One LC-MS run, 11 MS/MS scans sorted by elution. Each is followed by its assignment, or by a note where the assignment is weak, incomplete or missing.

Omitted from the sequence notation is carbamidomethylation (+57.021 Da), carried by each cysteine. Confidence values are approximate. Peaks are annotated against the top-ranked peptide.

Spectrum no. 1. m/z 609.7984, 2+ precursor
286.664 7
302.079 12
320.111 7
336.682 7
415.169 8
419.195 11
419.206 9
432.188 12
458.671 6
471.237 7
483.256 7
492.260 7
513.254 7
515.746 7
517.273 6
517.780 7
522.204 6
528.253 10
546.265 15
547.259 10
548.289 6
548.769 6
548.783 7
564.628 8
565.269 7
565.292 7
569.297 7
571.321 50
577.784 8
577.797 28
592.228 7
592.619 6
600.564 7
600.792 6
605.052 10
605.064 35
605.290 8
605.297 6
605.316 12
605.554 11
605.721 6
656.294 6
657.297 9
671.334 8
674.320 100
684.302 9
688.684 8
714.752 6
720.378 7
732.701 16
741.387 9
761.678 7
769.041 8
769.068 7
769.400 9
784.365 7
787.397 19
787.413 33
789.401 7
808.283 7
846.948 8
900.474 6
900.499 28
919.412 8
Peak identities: y5 (546.265), y6 (674.320), y7 (787.413), y8 (900.499), b4 (432.188), y6-NH3 (657.297), y7-H2O (769.400), y9-NH3²⁺ (515.746), b3-NH3 (302.079), b4-NH3 (415.169), b5-NH3 (528.253), b6-NH3 (656.294), b7-NH3 (784.365), parent-CH4SO²⁺ (577.797), parent-H2O²⁺ (600.792)
Assignment: NGM[Oxidation]LIQQGEGR
Reliability: 0.90

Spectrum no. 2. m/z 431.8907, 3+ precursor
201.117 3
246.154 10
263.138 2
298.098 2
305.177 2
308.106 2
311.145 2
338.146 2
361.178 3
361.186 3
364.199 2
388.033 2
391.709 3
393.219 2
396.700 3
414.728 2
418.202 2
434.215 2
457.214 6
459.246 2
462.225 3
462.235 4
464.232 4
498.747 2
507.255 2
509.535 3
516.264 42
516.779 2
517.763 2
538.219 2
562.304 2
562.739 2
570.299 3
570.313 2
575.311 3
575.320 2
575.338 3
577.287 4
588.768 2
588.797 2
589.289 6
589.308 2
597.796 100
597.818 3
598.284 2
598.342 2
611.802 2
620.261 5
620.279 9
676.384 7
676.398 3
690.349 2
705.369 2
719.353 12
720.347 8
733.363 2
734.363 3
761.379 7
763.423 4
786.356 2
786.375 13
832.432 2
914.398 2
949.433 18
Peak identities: y2 (246.154), y3 (361.186), y4 (462.235), y5 (575.311), y6 (690.349), y7 (761.379), y8²⁺ (459.246), y9²⁺ (516.264), y10²⁺ (597.796), b2 (263.138), b6 (719.353), b7 (832.432), y9-H2O²⁺ (507.255), y10-H2O²⁺ (588.797), y10-NH3²⁺ (589.289), internal YNR (434.215), internal NRAD (457.214)
Assignment: VYNRADITDAR
Reliability: 0.99

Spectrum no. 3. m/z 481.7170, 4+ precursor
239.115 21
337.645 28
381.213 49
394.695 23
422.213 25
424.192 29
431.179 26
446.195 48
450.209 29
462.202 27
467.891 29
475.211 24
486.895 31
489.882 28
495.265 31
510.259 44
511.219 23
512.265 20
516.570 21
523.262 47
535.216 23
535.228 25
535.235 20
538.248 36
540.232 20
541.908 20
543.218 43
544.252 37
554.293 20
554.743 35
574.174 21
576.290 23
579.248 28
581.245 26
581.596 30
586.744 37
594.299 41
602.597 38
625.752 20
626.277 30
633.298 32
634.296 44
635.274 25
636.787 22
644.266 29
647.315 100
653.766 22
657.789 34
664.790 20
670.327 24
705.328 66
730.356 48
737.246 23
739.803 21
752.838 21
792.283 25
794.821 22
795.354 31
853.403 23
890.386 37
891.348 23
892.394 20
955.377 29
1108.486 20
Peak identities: y3 (381.213), y4 (510.259), y5 (647.315), y9²⁺ (586.744), y11²⁺ (664.790), y14³⁺ (541.908), y6-CH4SO (730.356), y7-CH4SO (890.386), y9-CH4SO (1108.486), y13-H2O²⁺ (752.838), b6-NH3 (579.248)
Assignment: TQATGHGVAFCM[Oxidation]HEYAK
Reliability: 0.90

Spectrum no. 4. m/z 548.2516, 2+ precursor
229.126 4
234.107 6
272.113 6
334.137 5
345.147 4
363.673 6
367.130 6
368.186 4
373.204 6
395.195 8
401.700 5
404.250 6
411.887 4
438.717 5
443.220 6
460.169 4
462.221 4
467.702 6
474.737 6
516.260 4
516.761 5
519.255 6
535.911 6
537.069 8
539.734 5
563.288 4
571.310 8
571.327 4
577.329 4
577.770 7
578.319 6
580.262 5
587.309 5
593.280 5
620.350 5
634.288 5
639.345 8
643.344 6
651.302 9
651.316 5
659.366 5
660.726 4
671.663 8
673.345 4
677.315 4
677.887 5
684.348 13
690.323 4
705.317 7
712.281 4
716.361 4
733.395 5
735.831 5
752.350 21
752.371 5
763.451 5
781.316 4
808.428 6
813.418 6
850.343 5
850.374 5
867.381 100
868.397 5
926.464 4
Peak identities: y5 (651.316), y6 (752.350), y7 (867.381), y4-NH3 (519.255), y5-NH3 (634.288), y7-NH3 (850.343), parent-NH3²⁺ (539.734), internal DTDQ (460.169)
Assignment: DLDTDQNFK
Reliability: 0.90

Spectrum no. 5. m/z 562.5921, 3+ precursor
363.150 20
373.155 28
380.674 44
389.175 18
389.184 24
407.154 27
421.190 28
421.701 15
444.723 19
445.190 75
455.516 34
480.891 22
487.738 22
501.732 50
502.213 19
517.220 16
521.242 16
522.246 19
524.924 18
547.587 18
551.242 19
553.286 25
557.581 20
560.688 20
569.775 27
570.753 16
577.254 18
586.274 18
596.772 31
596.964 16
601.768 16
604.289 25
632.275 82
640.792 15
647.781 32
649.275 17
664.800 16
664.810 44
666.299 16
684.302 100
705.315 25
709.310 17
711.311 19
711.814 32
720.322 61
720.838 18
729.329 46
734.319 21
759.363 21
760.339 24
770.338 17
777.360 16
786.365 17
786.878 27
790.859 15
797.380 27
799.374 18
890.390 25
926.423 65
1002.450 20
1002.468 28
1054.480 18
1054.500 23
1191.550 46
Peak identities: y4 (521.242), y5 (684.302), y6 (797.380), y7 (926.423), y8 (1054.480), y9 (1191.550), y10²⁺ (664.810), y11²⁺ (729.329), b5 (632.275), b6 (760.339), b6²⁺ (380.674), b7²⁺ (445.190), b8 (1002.468), b8²⁺ (501.732), b10²⁺ (640.792), b12²⁺ (770.338), y3-NH3 (389.184), y5-H2O (666.299), y11-H2O²⁺ (720.322), y12-NH3²⁺ (777.360), a5 (604.289), internal YDQ (407.154)
Assignment: DLEHHQELYDQMK
Reliability: 0.99

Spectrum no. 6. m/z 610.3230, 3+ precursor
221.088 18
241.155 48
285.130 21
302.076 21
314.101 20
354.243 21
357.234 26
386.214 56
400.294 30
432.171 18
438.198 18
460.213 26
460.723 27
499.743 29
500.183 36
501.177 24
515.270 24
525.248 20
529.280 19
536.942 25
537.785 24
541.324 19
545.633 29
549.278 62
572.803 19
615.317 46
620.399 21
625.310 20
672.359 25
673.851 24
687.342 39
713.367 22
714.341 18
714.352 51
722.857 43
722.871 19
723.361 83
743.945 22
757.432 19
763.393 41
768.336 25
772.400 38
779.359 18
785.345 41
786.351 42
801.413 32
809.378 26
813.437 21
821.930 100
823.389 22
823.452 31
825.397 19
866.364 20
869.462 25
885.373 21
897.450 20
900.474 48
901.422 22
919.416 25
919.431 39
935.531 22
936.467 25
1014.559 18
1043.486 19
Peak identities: y3 (386.214), y4 (549.278), y7 (900.474), y10²⁺ (615.317), y12²⁺ (722.857), y13²⁺ (772.400), y13³⁺ (515.270), y14²⁺ (821.930), y12-NH3²⁺ (714.352), y13-H2O²⁺ (763.393), b13-H2O²⁺ (713.367), internal TNSE (432.171)
Assignment: SVVVTNSELTLHYNPR
Reliability: 0.90

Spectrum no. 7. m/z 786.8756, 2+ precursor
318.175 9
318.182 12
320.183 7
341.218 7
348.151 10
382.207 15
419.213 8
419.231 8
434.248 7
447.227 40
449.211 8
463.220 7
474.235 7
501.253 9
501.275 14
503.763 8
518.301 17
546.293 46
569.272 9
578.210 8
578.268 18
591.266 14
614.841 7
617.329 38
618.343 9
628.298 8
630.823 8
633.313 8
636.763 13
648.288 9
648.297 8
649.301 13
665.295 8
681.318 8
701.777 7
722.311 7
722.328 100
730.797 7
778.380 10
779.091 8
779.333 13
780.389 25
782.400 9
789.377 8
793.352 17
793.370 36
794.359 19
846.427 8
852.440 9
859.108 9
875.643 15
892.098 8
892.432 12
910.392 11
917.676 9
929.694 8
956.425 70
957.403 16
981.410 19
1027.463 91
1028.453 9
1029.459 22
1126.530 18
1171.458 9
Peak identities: y5 (578.268), y6 (665.295), y7 (722.328), y8 (793.370), y9 (956.425), y10 (1027.463), y12²⁺ (628.298), b3 (318.182), b4 (447.227), b5 (546.293), b6 (617.329), b7 (780.389), b11 (1126.530), y6-NH3 (648.288), a4 (419.231), a5 (518.301), internal EVAY (463.220)
Assignment: VAFEVAYAGSMSNAR
Reliability: 0.99

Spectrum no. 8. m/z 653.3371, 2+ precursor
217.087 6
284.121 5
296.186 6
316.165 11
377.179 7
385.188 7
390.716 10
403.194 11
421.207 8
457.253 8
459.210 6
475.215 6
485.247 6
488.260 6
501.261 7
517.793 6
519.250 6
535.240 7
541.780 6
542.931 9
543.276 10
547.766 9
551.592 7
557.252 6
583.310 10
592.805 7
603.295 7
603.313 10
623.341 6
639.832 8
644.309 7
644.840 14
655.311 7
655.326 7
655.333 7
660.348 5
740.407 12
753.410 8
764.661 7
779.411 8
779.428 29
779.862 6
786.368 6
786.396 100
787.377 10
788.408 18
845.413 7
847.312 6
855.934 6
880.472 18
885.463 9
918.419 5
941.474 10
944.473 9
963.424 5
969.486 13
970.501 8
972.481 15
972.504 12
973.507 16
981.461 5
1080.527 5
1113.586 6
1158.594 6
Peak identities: y7 (786.396), y8 (885.463), y9 (972.504), y11 (1158.594), b4 (421.207), y7-NH3²⁺ (385.188), b3-H2O (316.165), b4-H2O (403.194), internal PAD (284.121)
Assignment: FSVSVPADLNEK
Reliability: 0.90

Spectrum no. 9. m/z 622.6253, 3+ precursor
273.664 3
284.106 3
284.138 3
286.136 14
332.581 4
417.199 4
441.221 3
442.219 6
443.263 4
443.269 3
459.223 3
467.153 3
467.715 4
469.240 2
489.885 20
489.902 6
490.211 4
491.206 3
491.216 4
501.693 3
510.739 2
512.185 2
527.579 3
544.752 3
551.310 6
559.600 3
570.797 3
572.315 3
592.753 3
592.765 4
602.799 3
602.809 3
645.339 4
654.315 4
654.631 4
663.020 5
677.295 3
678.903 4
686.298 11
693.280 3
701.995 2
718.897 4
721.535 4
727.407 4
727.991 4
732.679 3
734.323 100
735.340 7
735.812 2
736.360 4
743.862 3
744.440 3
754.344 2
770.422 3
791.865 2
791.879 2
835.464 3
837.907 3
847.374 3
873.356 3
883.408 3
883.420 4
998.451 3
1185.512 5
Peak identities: y3 (441.221), y6 (736.360), y7 (883.420), y7²⁺ (442.219), y8 (998.451), y10²⁺ (592.753), y12²⁺ (734.323), y13³⁺ (527.579), b3 (286.136), y8-NH3²⁺ (491.216), y11-NH3²⁺ (677.295), internal PW (284.138)
Assignment: GVEIPWGEDFGTHHER
Reliability: 0.90

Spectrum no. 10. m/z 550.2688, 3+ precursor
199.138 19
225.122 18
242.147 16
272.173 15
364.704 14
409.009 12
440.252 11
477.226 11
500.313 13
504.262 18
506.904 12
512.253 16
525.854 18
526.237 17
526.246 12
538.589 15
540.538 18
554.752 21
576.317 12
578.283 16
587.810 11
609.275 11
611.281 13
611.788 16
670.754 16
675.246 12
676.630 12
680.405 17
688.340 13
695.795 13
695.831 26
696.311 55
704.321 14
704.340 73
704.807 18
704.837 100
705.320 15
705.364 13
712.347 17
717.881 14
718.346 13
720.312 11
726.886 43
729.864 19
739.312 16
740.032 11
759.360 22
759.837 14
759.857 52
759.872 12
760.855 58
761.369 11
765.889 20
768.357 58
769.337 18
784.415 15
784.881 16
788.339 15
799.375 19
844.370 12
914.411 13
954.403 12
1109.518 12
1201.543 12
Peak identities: y6 (712.347), y7 (799.375), y8 (914.411), y9²⁺ (526.237), y10²⁺ (554.752), y11²⁺ (611.281), y12²⁺ (704.340), y13²⁺ (768.357), b2 (242.147), y12-NH3²⁺ (695.831), y13-H2O²⁺ (759.360), y13-NH3²⁺ (759.857), b2-NH3 (225.122), y11²⁺ iso1 (611.788), y12²⁺ iso1 (704.837)
Assignment: IQWLGHDSFMVMGK
Reliability: 0.99

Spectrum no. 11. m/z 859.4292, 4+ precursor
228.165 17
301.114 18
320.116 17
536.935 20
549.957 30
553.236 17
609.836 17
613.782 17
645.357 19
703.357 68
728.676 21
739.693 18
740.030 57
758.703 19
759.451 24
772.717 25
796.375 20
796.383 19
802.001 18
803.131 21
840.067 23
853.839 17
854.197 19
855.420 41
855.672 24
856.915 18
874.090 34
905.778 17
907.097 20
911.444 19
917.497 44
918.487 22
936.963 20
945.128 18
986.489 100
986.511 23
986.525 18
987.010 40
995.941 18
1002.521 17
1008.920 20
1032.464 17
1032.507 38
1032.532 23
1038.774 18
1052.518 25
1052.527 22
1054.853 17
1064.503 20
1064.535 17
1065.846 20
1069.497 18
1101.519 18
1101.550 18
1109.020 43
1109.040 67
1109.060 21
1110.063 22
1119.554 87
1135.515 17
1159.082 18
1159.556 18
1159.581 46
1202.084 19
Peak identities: y6 (703.357), y8 (917.497), y9 (1032.532), y10 (1119.554), b17²⁺ (986.489), b19²⁺ (1109.040), b19³⁺ (739.693), b20³⁺ (772.717), b21²⁺ (1202.084), b22³⁺ (840.067), b24³⁺ (911.444), y10-H2O (1101.550), y18-NH3²⁺ (1032.464)
Assignment: VKPTISSDYILHPQDYNMNVSDTLNDVVEK
Reliability: 0.60
Also possible: another sequence or form - 0.40

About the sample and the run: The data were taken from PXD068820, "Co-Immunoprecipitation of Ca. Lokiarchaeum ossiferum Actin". Species: Candidatus Lokiarchaeum ossiferum. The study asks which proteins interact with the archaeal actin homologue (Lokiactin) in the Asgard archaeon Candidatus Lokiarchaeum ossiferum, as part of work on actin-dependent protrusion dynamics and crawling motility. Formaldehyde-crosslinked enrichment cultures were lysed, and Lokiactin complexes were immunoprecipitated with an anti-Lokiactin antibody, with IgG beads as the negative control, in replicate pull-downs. Recorded for this sample: material: formaldehyde-crosslinked cell lysate; treatment: anti-Lokiactin antibody pull-down; extract: immunoprecipitation, on-bead digest. Digest: trypsin. Note that the instrument was timsTOF HT.